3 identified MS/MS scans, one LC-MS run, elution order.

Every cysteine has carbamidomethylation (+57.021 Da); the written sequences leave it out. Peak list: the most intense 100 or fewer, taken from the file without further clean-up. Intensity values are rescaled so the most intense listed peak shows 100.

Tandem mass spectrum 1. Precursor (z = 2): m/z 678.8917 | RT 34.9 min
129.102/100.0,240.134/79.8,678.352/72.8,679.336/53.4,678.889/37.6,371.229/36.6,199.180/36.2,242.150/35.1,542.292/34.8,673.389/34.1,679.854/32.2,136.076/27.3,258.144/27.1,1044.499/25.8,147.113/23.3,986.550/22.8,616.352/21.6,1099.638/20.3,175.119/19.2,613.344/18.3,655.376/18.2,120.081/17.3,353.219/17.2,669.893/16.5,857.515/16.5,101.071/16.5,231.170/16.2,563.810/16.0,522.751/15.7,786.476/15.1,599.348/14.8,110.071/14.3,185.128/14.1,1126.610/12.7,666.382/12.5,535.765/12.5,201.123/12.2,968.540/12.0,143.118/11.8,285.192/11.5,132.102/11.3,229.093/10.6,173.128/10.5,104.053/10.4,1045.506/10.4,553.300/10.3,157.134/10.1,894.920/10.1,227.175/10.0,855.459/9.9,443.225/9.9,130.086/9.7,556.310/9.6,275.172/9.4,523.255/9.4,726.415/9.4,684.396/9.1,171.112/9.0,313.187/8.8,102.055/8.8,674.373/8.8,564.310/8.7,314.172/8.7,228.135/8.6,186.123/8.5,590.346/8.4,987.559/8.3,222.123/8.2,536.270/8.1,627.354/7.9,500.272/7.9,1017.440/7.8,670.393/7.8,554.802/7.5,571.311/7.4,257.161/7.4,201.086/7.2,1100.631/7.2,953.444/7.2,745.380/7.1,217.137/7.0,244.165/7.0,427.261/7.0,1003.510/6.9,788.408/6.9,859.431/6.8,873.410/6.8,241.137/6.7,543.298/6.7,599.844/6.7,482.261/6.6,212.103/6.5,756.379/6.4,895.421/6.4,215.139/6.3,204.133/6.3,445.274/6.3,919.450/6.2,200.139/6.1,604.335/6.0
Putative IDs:
- EKIEALGGKAEVI [0.99]
Modified residues: none
Molecular formula: C60H105N15O20
Precursor error: +2.1 ppm
Bonds covered: 7 of 12
Fragment matches:
| m/z | ion |
|---|---|
| 240.134 | b2-H2O |
| 678.889 | precursor++ |
| 371.229 | b3 |
| 242.150 | ALG internal |
| 673.389 | y7 |
| 258.144 | b2 |
| 986.550 | y10 |
| 1099.638 | y11 |
| 613.344 | b12++ |
| 655.376 | y7-H2O |
| 353.219 | b3-H2O |
| 669.893 | precursor-H2O++ |
| 857.515 | y9 |
| 231.170 | y2 |
| 563.810 | b11++ |
| 786.476 | y8 |
| 1126.610 | b11 |
| 666.382 | b6-H2O |
| 968.540 | y10-H2O |
| 132.102 | y1 |
| 553.300 | b5-H2O |
| 684.396 | b6 |
| 102.055 | a1 |
| 564.310 | b11++ 13C |
| 314.172 | IEA internal |
| 228.135 | LGG internal |
| 987.559 | y10 13C |
| 500.272 | b4 |
| 670.393 | precursor-H2O++ 13C |
| 554.802 | b11-H2O++ |
| 571.311 | b5 |
| 257.161 | GKA internal |
| 241.137 | b2-H2O 13C |
| 482.261 | b4-H2O |
| 604.335 | b12-H2O++ |

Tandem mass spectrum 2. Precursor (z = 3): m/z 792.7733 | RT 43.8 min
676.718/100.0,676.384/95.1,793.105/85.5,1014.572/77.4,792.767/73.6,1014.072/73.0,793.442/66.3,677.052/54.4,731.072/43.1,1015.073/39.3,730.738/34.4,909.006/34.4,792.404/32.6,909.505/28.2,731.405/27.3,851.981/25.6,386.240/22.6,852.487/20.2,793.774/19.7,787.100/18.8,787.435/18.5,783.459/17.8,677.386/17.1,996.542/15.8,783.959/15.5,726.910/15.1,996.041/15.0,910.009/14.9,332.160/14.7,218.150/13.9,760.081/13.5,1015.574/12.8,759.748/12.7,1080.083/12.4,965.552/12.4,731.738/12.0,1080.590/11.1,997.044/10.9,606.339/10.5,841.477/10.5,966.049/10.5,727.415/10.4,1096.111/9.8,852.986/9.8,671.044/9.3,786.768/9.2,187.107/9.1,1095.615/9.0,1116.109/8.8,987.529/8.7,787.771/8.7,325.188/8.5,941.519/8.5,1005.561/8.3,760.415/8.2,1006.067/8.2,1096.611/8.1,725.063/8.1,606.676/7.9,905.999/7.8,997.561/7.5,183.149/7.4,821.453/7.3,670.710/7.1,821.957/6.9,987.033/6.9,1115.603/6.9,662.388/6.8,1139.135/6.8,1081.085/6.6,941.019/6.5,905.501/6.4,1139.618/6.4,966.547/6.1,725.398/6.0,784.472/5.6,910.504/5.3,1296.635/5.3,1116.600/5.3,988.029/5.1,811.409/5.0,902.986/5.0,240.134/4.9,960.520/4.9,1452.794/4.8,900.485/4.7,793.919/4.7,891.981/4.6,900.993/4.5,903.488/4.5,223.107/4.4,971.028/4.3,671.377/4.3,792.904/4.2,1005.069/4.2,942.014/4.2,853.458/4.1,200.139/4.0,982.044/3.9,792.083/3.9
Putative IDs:
- VSYPINHIENIVRPISSAPAAK [0.99]
Modified residues: none
Molecular formula: C107H174N30O31
Precursor error: +0.8 ppm
Bonds covered: 14 of 21
Fragment matches:
| m/z | ion |
|---|---|
| 676.718 | y19+++ 13C |
| 676.384 | y19+++ |
| 793.105 | precursor+++ 13C |
| 1014.572 | y19++ 13C |
| 792.767 | precursor+++ |
| 1014.072 | y19++ |
| 793.442 | precursor+++ 13C2 |
| 677.052 | y19+++ 13C2 |
| 731.072 | y20+++ 13C |
| 1015.073 | y19++ 13C2 |
| 730.738 | y20+++ |
| 909.006 | y17++ |
| 909.505 | y17++ 13C |
| 731.405 | y20+++ 13C2 |
| 851.981 | y16++ |
| 386.240 | y4 |
| 852.487 | y16++ 13C |
| 793.774 | precursor+++ 13C3 |
| 787.100 | precursor-NH3+++ |
| 787.435 | precursor-NH3+++ 13C |
| 783.459 | y15++ |
| 677.386 | y19+++ 13C3 |
| 996.542 | b18++ 13C |
| 783.959 | y15++ 13C |
| 726.910 | y14++ |
| 996.041 | b18++ |
| 910.009 | y17++ 13C2 |
| 332.160 | b3-H2O |
| 218.150 | y2 |
| 760.081 | y21+++ 13C |
| 1015.574 | y19++ 13C3 |
| 759.748 | y21+++ |
| 1080.083 | b20++ |
| 965.552 | y18++ |
| 731.738 | y20+++ 13C3 |
| 1080.590 | b20++ 13C |
| 997.044 | b18++ 13C2 |
| 841.477 | y9 |
| 966.049 | y18++ 13C |
| 727.415 | y14++ 13C |
| 1096.111 | y20++ 13C |
| 852.986 | y16++ 13C2 |
| 786.768 | precursor-H2O+++ |
| 187.107 | b2 |
| 1095.615 | y20++ |
| 1116.109 | b21++ 13C |
| 987.529 | b18-H2O++ 13C |
| 787.771 | precursor-NH3+++ 13C2 |
| 325.188 | PIN internal |
| 1005.561 | y19-NH3++ |
| 760.415 | y21+++ 13C2 |
| 1006.067 | y19-NH3++ 13C |
| 1096.611 | y20++ 13C2 |
| 987.033 | b18-H2O++ |
| 1115.603 | b21++ |
| 662.388 | y13++ |
| 1139.135 | y21++ |
| 1081.085 | b20++ 13C2 |
| 966.547 | y18++ 13C2 |
| 910.504 | y17++ 13C3 |
| 988.029 | b18-H2O++ 13C2 |
| 811.409 | b7 |
| 240.134 | APA internal |
| 960.520 | b17++ |
| 900.485 | y17-NH3++ |
| 900.993 | y17-NH3++ 13C |
| 1005.069 | y19-H2O++ |
| 200.139 | y2-H2O |

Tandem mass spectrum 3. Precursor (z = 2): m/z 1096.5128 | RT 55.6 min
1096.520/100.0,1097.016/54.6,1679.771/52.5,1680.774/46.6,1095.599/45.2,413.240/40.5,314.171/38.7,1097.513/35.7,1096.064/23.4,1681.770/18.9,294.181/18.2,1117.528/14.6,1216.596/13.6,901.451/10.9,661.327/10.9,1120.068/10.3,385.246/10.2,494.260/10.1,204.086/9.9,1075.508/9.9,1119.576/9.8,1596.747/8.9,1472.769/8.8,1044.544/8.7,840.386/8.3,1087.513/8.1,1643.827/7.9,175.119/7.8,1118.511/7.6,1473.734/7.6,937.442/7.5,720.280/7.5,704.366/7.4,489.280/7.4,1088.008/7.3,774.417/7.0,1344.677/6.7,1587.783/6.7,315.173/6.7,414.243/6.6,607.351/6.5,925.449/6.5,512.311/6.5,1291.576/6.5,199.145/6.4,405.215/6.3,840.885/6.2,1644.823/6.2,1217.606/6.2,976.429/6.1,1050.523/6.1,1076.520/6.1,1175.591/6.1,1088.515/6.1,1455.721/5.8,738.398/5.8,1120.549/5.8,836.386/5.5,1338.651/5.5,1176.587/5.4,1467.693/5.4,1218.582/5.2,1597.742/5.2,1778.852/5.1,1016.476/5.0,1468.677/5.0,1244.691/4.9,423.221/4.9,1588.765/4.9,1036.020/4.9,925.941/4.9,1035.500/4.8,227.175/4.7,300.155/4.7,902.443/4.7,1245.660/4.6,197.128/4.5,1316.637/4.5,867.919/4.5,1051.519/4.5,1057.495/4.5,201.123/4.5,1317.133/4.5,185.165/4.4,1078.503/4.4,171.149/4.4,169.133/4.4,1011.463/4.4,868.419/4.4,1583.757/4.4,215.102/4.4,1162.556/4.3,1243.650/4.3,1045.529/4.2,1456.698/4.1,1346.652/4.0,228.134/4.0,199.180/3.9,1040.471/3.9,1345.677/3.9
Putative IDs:
- LGGDDFDQKVTDYMLAEFK [0.99]
Modified residues: none
Molecular formula: C98H146N22O33S
Precursor error: -1.5 ppm
Bonds covered: 16 of 18
Fragment matches:
| m/z | ion |
|---|---|
| 1096.520 | precursor++ |
| 1097.016 | precursor++ 13C |
| 314.171 | LAE internal |
| 1097.513 | precursor++ 13C2 |
| 294.181 | y2 |
| 1117.528 | y9 |
| 1216.596 | y10 |
| 901.451 | y7 |
| 494.260 | y4 |
| 1075.508 | b10 |
| 1472.769 | y12 |
| 1087.513 | precursor-H2O++ |
| 720.280 | b7 |
| 1088.008 | precursor-H2O++ 13C |
| 1344.677 | y11 |
| 1587.783 | y13 |
| 315.173 | LAE internal 13C |
| 607.351 | y5 |
| 925.449 | y15++ |
| 1291.576 | b12 |
| 405.215 | y3-H2O |
| 1217.606 | y10 13C |
| 976.429 | b9 |
| 1076.520 | b10 13C |
| 1088.515 | precursor-H2O++ 13C2 |
| 1455.721 | y12-NH3 |
| 738.398 | y6 |
| 1016.476 | y8 |
| 423.221 | y3 |
| 867.919 | y14++ |
| 1057.495 | b10-H2O |
| 1011.463 | y17++ |
| 868.419 | y14++ 13C |
| 228.134 | b3 |
| 1345.677 | y11 13C |

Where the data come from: Protease for the digest: trypsin.